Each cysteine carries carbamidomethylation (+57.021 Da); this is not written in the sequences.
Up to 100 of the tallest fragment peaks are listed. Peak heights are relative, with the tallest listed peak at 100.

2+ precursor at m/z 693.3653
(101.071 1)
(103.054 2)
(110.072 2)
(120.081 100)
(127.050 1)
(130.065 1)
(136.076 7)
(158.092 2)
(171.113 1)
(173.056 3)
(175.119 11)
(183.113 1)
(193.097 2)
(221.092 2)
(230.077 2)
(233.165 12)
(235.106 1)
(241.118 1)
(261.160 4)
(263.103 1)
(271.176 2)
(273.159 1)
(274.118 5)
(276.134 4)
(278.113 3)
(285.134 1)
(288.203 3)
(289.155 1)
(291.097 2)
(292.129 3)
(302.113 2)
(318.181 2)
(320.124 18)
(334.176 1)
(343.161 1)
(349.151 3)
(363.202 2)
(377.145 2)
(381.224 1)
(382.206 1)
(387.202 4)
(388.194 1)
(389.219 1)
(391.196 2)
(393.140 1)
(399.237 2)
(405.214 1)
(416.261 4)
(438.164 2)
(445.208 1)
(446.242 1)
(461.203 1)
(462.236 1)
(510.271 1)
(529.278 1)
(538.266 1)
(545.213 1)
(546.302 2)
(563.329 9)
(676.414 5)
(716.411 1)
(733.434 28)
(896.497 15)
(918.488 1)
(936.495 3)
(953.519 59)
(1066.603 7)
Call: GDFIGYGLFQIR, probability 0.99
Mods: none | Molecular formula: C66H96N16O17 | Precursor mass error: +1.5 ppm | Matched intensity: 86% | Bond coverage: 10 of 11 | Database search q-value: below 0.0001
Peak assignments:
m/z 101.071: imm(Q)
m/z 120.081: imm(F)
m/z 136.076: imm(Y)
m/z 158.092: y1-NH3
m/z 171.113: int IG
m/z 173.056: b2
m/z 175.119: y1
m/z 193.097: int GY-CO
m/z 221.092: int GY
m/z 233.165: int FI-CO
m/z 235.106: int DF-CO
m/z 261.160: int FI
m/z 263.103: int DF
m/z 271.176: y2-NH3
m/z 276.134: int FQ
m/z 278.113: int GYG
m/z 288.203: y2
m/z 292.129: a3
m/z 302.113: b3-H2O
m/z 318.181: int FIG
m/z 320.124: b3
m/z 334.176: int IGY
m/z 389.219: int LFQ
m/z 391.196: int IGYG
m/z 399.237: y3-NH3
m/z 416.261: y3
m/z 446.242: int GLFQ
m/z 546.302: y4-NH3
m/z 563.329: y4
m/z 676.414: y5
m/z 716.411: y6-NH3
m/z 733.434: y6
m/z 896.497: y7
m/z 936.495: y8-NH3
m/z 953.519: y8
m/z 1066.603: y9

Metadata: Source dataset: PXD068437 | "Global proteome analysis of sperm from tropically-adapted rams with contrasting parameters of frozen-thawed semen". Species: Ovis aries. Recorded for this sample: strain: hair sheep. enzyme=trypsin. Spectra from Q Exactive Plus.